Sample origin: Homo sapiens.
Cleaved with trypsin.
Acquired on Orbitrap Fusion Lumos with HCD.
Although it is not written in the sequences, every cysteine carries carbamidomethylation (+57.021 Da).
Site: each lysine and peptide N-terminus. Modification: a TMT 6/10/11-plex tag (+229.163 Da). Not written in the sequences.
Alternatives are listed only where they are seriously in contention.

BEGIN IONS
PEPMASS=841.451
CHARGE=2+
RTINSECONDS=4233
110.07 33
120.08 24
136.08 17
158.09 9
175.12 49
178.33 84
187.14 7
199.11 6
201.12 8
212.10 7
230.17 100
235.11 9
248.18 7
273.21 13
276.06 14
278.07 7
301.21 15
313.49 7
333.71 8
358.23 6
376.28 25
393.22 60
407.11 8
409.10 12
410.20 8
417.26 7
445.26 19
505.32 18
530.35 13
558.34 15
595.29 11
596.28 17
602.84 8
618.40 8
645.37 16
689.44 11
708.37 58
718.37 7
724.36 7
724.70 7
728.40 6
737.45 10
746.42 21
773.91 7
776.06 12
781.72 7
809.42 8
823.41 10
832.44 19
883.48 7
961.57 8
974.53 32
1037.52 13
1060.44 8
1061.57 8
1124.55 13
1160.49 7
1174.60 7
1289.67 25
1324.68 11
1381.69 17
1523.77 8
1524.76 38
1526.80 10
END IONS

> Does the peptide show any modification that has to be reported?
The answer is no.

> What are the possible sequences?
AGSISTLDSLDFAR - almost certain

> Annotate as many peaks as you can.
[(120.08, "immonium F"), (158.09, "y1-NH3+"), (175.12, "y1+"), (201.12, "int. SI"), (230.17, "intact tag"), (273.21, "a1+"), (301.21, "b1+"), (358.23, "b2+"), (393.22, "y3+"), (417.26, "a3+"), (445.26, "b3+"), (530.35, "a4+"), (558.34, "b4+"), (645.37, "b5+"), (708.37, "y6+"), (746.42, "b6+"), (823.41, "y7+"), (832.44, "parent-H2O++"), (974.53, "b8+"), (1037.52, "y9+"), (1061.57, "b9+"), (1124.55, "y10+"), (1289.67, "b11+"), (1324.68, "y12+"), (1381.69, "y13+")]

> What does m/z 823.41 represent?
Peak m/z 823.41 -> y7+: the last 7 residues (DSLDFAR), charge 1+.

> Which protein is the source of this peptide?
RAB11-binding protein RELCH (RELCH, Q9P260), residues 178 to 191.

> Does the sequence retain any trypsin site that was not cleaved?
None present.